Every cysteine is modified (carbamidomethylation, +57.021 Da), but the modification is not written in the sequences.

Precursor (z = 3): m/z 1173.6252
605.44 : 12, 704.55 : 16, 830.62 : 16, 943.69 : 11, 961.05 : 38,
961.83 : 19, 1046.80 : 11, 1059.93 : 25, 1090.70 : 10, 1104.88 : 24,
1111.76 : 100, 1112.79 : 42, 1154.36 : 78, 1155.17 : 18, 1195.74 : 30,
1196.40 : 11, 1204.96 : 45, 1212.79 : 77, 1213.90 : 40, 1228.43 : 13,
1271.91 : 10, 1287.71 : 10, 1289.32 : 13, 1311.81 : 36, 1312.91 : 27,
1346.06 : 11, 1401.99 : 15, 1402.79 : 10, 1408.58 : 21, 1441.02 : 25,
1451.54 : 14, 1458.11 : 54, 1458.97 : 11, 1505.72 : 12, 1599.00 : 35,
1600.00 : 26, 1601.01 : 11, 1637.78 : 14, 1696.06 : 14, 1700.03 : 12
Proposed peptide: KEYAIVNLDQLNKFEDGTEVTPALLVESGVVK - 0.90
Formula: C158H256N38O52
Monoisotopic mass: 3517.8556 Da
Bond coverage: 15 of 31
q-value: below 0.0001
Taxon: Staphylococcus aureus
Ion assignments: 1111.76 y11 | 1154.36 b20^2 | 1212.79 y12 | 1458.11 y27^2 | 1204.96 b21^2 | 1112.79 y11+i | 1213.90 y12+i | 961.05 b16^2 | 1311.81 y13 | 1599.00 y16 | 1195.74 b21-18^2 or y12-17 | 1312.91 y13+i | 1600.00 y16+i | 1059.93 y20^2 | 1441.02 y14 | 1104.88 b19^2 | 1408.58 y26^2 | 830.62 y8 | 704.55 b6 | 1401.99 b25^2 | 1637.78 b30^2 | 1451.54 b26^2 | 1696.06 y31^2 or y17-18 | 1228.43 y23-18^2 | 605.44 b5 | 943.69 y9 | 1046.80 b9 | 1287.71 b11

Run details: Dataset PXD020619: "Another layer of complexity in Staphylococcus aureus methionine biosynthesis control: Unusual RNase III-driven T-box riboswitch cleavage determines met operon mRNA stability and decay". organism=Staphylococcus aureus subsp. aureus str. Newman. Recorded for this sample: strain: Newman; material: cells; medium: chemically defined medium without methionine; treatment: methionine addition after methionine deprivation; dose: 10 mM methionine; time: 60 min after methionine addition; method: Orbitrap Elite, label-free. The protein sample was treated with trypsin for digestion. The data were collected using CID fragmentation. Fragment tolerance: 0.5 m/z.